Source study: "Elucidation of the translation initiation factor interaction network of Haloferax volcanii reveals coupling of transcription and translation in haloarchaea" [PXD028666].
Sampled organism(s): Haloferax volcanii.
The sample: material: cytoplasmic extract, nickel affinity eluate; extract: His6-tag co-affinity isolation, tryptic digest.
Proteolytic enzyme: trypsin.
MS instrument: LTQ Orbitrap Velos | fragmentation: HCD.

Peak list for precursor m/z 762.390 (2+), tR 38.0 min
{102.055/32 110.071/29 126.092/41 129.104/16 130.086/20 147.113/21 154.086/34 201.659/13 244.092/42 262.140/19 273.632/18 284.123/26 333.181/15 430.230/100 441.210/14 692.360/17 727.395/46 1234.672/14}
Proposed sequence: TGVIENLTEHPDAK - low
Neutral mass: 1522.765 Da
Assigned peaks:
y(4) 430.23
b(7) 727.40
internal-EN 244.09
imm(E) 102.06
imm(H) 110.07
internal-PDA 284.12
y(1) 147.11
y(1)-NH3 130.09
y(1)-H2O 129.10
y(3) 333.18